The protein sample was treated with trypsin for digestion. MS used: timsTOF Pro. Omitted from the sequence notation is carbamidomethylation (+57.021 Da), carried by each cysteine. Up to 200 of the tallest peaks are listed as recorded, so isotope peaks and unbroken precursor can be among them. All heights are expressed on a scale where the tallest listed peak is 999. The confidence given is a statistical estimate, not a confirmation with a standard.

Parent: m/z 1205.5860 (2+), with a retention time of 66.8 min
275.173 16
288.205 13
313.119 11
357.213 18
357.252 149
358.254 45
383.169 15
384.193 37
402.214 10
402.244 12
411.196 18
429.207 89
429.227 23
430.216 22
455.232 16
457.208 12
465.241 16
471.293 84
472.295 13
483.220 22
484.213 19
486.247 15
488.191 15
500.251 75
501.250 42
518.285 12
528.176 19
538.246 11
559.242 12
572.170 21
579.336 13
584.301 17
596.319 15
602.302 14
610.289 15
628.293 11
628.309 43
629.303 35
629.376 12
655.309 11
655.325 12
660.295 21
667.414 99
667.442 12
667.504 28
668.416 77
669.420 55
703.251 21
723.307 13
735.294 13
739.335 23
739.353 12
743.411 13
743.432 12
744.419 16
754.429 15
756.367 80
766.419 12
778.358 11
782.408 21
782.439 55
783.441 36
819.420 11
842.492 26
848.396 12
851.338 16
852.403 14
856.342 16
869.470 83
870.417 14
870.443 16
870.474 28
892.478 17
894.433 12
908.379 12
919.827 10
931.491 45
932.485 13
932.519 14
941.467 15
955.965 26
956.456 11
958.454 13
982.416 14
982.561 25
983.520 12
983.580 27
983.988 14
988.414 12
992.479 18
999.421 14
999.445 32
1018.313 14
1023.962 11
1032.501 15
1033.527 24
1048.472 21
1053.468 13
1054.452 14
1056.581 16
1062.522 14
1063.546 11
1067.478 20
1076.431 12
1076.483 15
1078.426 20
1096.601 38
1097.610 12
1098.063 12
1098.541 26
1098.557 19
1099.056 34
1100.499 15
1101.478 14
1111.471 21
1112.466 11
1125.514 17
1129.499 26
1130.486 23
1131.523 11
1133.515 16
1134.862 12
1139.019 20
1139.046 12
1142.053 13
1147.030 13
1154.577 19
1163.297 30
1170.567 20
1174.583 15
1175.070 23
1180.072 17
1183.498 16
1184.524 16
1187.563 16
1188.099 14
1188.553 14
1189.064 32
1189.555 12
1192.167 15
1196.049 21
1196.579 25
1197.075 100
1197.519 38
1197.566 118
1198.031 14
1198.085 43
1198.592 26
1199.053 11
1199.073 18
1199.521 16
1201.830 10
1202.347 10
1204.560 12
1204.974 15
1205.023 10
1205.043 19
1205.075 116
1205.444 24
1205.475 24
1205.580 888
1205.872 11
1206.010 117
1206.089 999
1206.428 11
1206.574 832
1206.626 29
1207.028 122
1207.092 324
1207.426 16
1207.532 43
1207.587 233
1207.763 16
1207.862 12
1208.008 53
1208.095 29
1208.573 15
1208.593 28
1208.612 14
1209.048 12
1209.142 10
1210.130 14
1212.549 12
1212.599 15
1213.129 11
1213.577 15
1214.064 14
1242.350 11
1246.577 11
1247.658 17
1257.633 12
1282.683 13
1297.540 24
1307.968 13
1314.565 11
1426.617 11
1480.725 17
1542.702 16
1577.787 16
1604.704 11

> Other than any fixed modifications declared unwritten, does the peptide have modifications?
No reportable modification.

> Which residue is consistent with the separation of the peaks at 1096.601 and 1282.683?
Difference 186.082, in line with tryptophan (W) (residue mass 186.079).

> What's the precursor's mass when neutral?
Neutral mass: 2409.157 Da; formula: (m/z − 1.00728) × 2.

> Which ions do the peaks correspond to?
y3 +PLK 357.252 | y4 +N 471.293 | y6 +PV 667.414 | y7 +D 782.439 | y8 +S 869.470 | y9 +L 982.561 | y10 +N 1096.601 | y11 +W 1282.683 | y16(2+) 955.965 | y19(2+) +NVA 1098.063 | b4 429.207 | b5 +A 500.251 | b6 +Q 628.309 | b7 +Q 756.367 | b8 +N 870.417 | b9 +E 999.445 | b11 +EW 1314.565 | y18-NH3(2+) 1032.501 | b3-NH3 313.119 | b4-H2O 411.196 | b5-NH3 483.220 | b6-H2O 610.289 | b7-NH3 739.335 | b8-H2O 852.403 | b9-NH3 982.416 | b10-NH3 1111.471 | b11-NH3 1297.540 | prec-H2O(2+) 1196.579 | prec-NH3(2+) 1197.075 | prec(2+) 1205.580 | int. WNLS 501.250 | y3 13C 358.254 | y4 13C 472.295 | y6 13C 668.416 | y6 13C2 669.420 | y7 13C 783.441 | y8 13C 870.474 | y10 13C 1097.610 | y19(2+) 13C 1098.557 | y19(2+) 13C2 1099.056 | b10-NH3 13C 1112.466 | prec(2+) 13C 1206.089

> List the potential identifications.
NTNVAQQNEEWNLSDPVNPLK (0.99)